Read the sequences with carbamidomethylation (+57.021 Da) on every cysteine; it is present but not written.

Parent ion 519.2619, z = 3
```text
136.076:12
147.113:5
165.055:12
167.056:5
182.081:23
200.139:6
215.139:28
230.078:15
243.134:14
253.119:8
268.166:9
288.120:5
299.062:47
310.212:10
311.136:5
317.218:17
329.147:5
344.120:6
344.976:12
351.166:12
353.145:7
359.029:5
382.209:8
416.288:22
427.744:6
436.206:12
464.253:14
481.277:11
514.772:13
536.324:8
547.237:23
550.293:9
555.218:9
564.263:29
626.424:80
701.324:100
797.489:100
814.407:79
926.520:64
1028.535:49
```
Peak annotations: [(147.113, "y1"), (215.139, "internal-TL"), (230.078, "b2"), (344.120, "b3"), (351.166, "y6++"), (436.206, "y4"), (464.253, "y8++"), (514.772, "y9++"), (547.237, "y5-NH3"), (550.293, "y10++"), (564.263, "y5"), (701.324, "y6"), (814.407, "y7"), (1028.535, "y9")]
First choice: NDNIATLLHQSSDK [99%]
Modifications: none; Precursor mass error: +0.0 ppm; From protein: Myosin-9 (MYH9, P35579); Protein positions: 593-606; Observed mass: 1554.764 Da; Specificity: one end was not made by the enzyme

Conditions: The sample analysed here came from Homo sapiens. Conditions of this sample: clinical group: ovarian cancer metastasis; extract: ECM enrichment, urea solubilization, trypsin digest. The digesting enzyme was trypsin. Tandem mass spectra were obtained on Q Exactive.